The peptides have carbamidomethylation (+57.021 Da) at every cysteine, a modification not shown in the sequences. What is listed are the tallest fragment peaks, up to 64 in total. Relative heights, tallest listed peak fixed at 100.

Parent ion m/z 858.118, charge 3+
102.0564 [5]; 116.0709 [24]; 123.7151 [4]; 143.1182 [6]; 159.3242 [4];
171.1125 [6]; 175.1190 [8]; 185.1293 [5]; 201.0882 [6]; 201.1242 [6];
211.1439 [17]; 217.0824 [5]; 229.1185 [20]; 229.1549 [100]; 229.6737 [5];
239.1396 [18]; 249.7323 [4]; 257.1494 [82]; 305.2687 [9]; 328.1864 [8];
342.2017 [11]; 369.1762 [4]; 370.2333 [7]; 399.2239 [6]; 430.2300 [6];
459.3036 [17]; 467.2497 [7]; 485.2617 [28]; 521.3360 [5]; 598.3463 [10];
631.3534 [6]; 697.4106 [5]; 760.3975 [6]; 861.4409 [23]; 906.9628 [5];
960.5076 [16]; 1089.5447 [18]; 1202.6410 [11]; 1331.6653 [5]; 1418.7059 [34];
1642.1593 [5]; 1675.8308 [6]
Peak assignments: [(102.0564, "immonium E"), (116.0709, "a1"), (143.1182, "internal VA-CO"), (171.1125, "internal VA"), (175.1190, "y1"), (201.0882, "internal AE"), (201.1242, "internal IS"), (217.0824, "internal ES"), (229.1185, "internal ID"), (229.1549, "a2"), (239.1396, "b2-H2O"), (257.1494, "b2"), (328.1864, "internal DLV"), (342.2017, "internal LID"), (370.2333, "b3"), (399.2239, "internal DLVA"), (459.3036, "y4"), (467.2497, "b4-H2O"), (485.2617, "b4"), (598.3463, "b5"), (631.3534, "y6"), (697.4106, "b6"), (760.3975, "y7"), (861.4409, "y8"), (960.5076, "y9"), (1089.5447, "y10"), (1202.6410, "y11"), (1331.6653, "y12"), (1418.7059, "y13"), (1675.8308, "y16")]
Plausible peptides: {"(+42.01)-TLIDLVAESGISELEVTEGDGKVR": "probable"}
Mods: acetylation on the N-terminus
Chemical formula: C110H186N28O42
Share of listed intensity explained: 88%
Bond coverage: 16 of 23
From protein: Biotin carboxyl carrier protein of acetyl-CoA carboxylase (accB, Q0K6X5)
Protein positions: 8-31
Residues the ladder does not order: T1-L2, A7-E8, S9-I11, G19-D20, G21-V23

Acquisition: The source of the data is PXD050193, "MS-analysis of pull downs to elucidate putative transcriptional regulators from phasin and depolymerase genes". Species sampled: Cupriavidus necator H16. Sample conditions: strain: Re2058/pCB113 (derived from H16); material: promoter pull-down eluate from crude protein extract; medium: mineral salts medium with canola oil and urea; treatment: promoter DNA pull-down. Protein cleavage by trypsin. Spectra were acquired on Q Exactive HF. The peak lists were processed by MaxQuant, which moves fragments of known charge to their 1+ m/z.